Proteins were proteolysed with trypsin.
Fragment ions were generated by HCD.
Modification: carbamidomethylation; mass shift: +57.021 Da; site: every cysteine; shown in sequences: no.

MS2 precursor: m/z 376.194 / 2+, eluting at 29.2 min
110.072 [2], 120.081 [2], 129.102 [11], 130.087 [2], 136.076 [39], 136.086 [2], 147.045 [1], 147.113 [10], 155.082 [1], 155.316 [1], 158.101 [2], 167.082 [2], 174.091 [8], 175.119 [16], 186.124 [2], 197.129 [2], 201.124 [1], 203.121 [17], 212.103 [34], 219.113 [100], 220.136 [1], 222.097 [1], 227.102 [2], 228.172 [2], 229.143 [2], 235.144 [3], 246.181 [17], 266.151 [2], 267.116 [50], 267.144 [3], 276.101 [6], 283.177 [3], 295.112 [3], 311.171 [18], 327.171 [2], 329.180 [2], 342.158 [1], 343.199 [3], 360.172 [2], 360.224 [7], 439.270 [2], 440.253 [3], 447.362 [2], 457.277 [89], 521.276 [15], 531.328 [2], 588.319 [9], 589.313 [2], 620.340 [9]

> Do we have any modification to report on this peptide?
The answer is no.

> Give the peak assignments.
147.113 y1+ +K | 246.181 y2+ +V | 360.224 y3+ +N | 457.277 y4+ +P | 229.143 y4++ | 588.319 y5+ +M | 295.112 b2+ +YM | 129.102 y1-H2O+ | 130.087 y1-NH3+ | 228.172 y2-H2O+ | 343.199 y3-NH3+ | 439.270 y4-H2O+ | 440.253 y4-NH3+ | 267.116 a2+ | 212.103 internal-PN | 311.171 internal-PNV | 136.076 Y immonium

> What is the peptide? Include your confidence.
#1 YMPNVK - 99%